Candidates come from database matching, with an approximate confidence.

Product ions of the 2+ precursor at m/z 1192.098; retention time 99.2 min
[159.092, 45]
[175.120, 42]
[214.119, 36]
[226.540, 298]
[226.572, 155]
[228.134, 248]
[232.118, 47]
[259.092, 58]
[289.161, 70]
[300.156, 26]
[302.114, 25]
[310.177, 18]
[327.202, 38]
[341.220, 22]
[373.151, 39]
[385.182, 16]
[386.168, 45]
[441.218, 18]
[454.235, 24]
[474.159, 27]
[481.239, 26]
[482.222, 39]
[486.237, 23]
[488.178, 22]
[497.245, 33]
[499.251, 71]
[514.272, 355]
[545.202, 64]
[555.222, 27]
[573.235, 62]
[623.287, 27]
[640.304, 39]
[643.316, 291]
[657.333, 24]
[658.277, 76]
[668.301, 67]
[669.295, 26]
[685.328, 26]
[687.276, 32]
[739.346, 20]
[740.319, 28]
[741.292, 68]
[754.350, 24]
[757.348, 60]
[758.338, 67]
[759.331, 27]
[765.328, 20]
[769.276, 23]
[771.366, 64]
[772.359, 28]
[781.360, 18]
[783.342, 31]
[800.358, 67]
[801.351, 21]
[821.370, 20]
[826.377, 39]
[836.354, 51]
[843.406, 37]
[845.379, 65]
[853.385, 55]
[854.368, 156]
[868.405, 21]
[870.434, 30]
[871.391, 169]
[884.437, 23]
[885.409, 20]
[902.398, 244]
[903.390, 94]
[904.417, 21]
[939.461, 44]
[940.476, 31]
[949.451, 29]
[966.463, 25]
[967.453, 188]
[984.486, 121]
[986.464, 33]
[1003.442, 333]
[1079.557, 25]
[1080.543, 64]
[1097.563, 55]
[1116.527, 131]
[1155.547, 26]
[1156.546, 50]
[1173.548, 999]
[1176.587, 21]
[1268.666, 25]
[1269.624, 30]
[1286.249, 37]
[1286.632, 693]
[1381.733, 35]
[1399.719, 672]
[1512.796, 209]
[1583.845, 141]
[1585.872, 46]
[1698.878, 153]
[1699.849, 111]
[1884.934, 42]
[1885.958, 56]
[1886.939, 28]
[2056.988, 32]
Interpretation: LNVGDWDAIIIGLTGSDEPQGGR
ID confidence: 99%
Chemical formula: C103H163N29O36; Bond coverage: 18 of 22; Cleavage: one end was not made by the enzyme; Order not shown by the fragments: L1-N2, G4-D5, P19-Q20
Fragment assignments: 175.120: y_1, 289.161: y_3, 514.272: y_5, 643.316: y_6, 758.338: y_7, 845.379: y_8, 902.398: y_9, 1003.442: y_10, 1116.527: y_11, 1173.548: y_12, 1286.632: y_13, 1399.719: y_14, 1512.796: y_15, 1583.845: y_16, 1698.878: y_17, 1884.934: y_18, 2056.988: y_20, 228.134: b_2, 327.202: b_3, 499.251: b_5, 685.328: b_6, 800.358: b_7, 871.391: b_8, 984.486: b_9, 1097.563: b_10, 497.245: y_5-NH3, 1155.547: y_12-H2O, 310.177: b_3-NH3, 481.239: b_5-H2O, 482.222: b_5-NH3, 668.301: b_6-NH3, 853.385: b_8-H2O, 854.368: b_8-NH3, 966.463: b_9-H2O, 967.453: b_9-NH3, 1079.557: b_10-H2O, 1080.543: b_10-NH3, 657.333: a_6, 772.359: a_7, 214.119: NV internal, 300.156: DAI internal, 302.114: DW internal, 373.151: WDA internal, 386.168: NVGD internal, 474.159: GDWD internal, 486.237: WDAI internal, 488.178: DWDA internal, 159.092: imm W

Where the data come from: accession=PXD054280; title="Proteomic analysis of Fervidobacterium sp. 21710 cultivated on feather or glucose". Proteins extracted by bead-beating, short SDS-PAGE migration, single band excised, cysteines alkylated, trypsin digestion; peptides analysed on Orbitrap Exploris 480 in data-dependent mode; spectral counting. The sample: organism: Fervidobacterium sp; strain: DSM 21710; genome: CP126500. The sample was digested using trypsin. The instrument in this experiment was Orbitrap Exploris 480.